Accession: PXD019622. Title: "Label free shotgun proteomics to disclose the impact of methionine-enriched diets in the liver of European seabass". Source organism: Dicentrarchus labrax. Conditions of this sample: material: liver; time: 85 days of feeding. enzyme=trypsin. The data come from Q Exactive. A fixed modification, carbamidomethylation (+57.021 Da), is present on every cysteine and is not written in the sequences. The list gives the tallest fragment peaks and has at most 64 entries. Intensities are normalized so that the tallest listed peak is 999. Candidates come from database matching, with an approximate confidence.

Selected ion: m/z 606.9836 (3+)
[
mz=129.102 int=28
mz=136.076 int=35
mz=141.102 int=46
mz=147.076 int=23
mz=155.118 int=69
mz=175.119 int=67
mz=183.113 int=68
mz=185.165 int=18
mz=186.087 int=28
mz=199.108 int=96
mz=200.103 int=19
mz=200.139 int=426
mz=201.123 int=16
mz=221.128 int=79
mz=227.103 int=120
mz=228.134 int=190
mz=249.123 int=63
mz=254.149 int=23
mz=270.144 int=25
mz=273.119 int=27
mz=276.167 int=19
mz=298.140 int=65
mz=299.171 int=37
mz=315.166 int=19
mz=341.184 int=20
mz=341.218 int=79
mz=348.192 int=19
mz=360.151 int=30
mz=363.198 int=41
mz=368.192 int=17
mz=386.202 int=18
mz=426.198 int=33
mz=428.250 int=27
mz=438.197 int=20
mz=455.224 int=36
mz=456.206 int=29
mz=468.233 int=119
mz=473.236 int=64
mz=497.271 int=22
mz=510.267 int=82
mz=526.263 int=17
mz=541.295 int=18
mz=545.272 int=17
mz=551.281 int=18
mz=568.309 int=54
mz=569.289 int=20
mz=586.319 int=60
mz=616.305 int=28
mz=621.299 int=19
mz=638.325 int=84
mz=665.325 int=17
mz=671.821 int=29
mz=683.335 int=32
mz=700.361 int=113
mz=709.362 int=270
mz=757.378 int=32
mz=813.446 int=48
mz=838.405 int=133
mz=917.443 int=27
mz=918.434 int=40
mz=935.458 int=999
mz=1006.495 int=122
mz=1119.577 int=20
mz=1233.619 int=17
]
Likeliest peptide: NILSSANLAPEAQFSTR [99%]
Formula: C78H127N23O27; Theoretical neutral mass: 1817.9272 Da; Intensity explained: 82%; Neutral mass: 1817.929 Da; Order not fixed by the main ion series: N1-I2, S5-A6
Annotation: y1 (175.119); y2 (276.167); y3 (363.198); y4 (510.267); y5 (638.325); y6 (709.362); y7 (838.405); y8 (935.458); y8++ (468.233); y9 (1006.495); y10 (1119.577); y11 (1233.619); b2 (228.134); b3 (341.218); b4 (428.250); b6 (586.319); b7 (700.361); b8 (813.446); y5-NH3 (621.299); y8-H2O (917.443); y8-NH3 (918.434); b5-H2O (497.271); b6-H2O (568.309); b6-NH3 (569.289); b7-NH3 (683.335); a2 (200.139); LS-H2O internal (183.113); AN internal (186.087); PE-CO internal (199.108); AQ internal (200.103); LS internal (201.123); PE internal (227.103); SAN internal (273.119); APE internal (298.140); ANL internal (299.171); SSAN internal (360.151); SANL internal (386.202); PEAQ internal (426.198)